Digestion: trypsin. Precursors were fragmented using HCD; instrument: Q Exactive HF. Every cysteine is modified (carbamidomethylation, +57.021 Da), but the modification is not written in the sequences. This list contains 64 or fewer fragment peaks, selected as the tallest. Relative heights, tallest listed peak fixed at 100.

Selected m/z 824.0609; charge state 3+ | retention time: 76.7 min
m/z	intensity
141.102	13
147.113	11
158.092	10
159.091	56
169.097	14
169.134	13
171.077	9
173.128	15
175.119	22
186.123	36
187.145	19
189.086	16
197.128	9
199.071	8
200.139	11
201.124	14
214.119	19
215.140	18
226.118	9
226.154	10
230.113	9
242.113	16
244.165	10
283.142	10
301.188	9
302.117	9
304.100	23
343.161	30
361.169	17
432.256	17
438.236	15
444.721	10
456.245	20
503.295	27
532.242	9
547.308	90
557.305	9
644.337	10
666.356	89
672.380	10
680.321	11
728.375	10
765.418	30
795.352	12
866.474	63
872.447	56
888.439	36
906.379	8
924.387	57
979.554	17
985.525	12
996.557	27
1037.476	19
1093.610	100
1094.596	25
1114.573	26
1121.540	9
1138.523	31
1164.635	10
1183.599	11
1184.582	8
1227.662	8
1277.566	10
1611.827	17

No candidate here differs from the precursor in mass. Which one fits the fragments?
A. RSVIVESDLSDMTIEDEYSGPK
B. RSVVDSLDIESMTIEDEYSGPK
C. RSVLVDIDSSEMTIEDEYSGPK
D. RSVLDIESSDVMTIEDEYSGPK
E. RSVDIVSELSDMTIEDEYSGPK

RSVVDSLDIESMTIEDEYSGPK, listed as B. Ion types: b and y; matched: 8 for A, 13 for B, 9 for C, 8 for D and 8 for E.

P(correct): 0.99
Assignments: y(1) = 147.113; y(2) = 244.165; y(3) = 301.188; y(6) = 680.321; y(7) = 795.352; y(8) = 924.387; y(9) = 1037.476; y(10) = 1138.523; b(5) = 557.305; b(6) = 644.337; b(8) = 872.447; b(9) = 985.525; b(10) = 1114.573; y(2)-H2O = 226.154; y(8)-H2O = 906.379; b(11)-H2O = 1183.599; b(11)-NH3 = 1184.582; int(SGP) = 242.113
Likely co-fragmented peptide: STATISGLKPGVDYTITVYAVTGR/3 at m/z 824.11, with y(1) = 175.119; b(2) = 189.086; b(4) = 361.169; y(4) = 432.256; y(5) = 503.295; y(6) = 666.356; y(8) = 866.474; y(9) = 979.554; b(13) = 1227.662; y(15) = 1611.827